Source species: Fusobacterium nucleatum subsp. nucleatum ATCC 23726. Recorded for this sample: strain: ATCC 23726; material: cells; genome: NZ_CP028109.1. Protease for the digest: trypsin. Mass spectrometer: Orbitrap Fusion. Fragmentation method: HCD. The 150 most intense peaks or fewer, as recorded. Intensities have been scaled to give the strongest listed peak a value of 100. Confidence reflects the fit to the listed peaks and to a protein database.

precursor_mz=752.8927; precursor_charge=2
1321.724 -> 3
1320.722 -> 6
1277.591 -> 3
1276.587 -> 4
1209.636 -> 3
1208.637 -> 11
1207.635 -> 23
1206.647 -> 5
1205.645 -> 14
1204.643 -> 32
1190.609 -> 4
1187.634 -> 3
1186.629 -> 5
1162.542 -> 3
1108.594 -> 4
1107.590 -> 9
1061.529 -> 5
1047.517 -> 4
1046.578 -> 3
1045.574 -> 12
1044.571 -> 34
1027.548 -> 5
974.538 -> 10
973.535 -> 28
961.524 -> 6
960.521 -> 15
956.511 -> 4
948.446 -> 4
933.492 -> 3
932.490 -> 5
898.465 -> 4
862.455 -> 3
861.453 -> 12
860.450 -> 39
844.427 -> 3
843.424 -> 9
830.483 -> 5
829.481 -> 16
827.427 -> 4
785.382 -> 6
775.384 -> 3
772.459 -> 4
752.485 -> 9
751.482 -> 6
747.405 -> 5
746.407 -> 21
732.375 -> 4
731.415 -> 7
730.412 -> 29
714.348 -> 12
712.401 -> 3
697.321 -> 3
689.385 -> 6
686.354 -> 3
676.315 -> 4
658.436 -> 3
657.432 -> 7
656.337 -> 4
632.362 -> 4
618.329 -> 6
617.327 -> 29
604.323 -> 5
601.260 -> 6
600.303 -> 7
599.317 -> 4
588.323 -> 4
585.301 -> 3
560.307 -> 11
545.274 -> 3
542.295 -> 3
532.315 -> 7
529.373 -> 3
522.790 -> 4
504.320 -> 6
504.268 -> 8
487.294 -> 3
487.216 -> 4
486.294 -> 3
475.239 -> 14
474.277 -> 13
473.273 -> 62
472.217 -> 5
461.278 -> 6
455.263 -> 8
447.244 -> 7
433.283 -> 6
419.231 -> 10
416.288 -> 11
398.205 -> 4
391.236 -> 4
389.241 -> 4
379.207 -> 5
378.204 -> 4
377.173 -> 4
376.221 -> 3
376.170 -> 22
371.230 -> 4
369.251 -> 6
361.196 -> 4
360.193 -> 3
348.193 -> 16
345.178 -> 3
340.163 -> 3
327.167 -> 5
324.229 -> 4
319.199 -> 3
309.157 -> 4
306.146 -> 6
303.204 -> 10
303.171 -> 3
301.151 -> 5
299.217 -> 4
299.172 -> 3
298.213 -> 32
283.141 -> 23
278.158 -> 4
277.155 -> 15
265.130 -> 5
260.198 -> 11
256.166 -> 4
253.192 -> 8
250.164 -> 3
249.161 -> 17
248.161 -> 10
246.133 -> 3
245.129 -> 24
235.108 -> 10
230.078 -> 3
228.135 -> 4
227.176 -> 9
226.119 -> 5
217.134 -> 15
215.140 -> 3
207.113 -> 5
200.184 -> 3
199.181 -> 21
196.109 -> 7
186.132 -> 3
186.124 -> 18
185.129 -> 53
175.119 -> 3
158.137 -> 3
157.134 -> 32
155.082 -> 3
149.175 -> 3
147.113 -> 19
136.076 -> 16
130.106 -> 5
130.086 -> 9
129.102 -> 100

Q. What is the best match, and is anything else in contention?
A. DGKPFMVLGSPGATK (0.99)

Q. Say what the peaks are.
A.
129.102: y1-H2O
130.086: y1-NH3
130.106: y1-H2O M+1
147.113: y1
226.119: internal-PGA
248.161: y2
283.141: b3-H2O
301.151: b3
319.199: y3
327.167: internal-PGAT
376.170: internal-PFM
376.221: y4
377.173: internal-PFM M+1
398.205: b4
455.263: y5-H2O
473.273: y5
474.277: y5 M+1
475.239: internal-PFMV
542.295: y6-H2O
545.274: b5
560.307: y6
588.323: internal-PFMVL
599.317: y7-H2O
600.303: y7-NH3
617.327: y7
618.329: y7 M+1
676.315: b6
712.401: y8-H2O
730.412: y8
731.415: y8 M+1
775.384: b7
829.481: y9
830.483: y9 M+1
960.521: y10
961.524: y10 M+1
1107.590: y11
1108.594: y11 M+1
1186.629: y12-H2O
1187.634: y12-H2O M+1
1204.643: y12
1205.645: y12 M+1
1206.647: y12 M+2
Apparently also in the isolation window: ALLYAINGGKDELK/2 at m/z 752.93, with b2 185.129, y2 260.198, b3 298.213, y3 389.241, b4 461.278, y4 504.268, b5 532.315, y5 632.362, y6 689.385, y7 746.407, y8 860.450, y9 973.535, y10 1044.571, y11 1207.635, y12 1320.722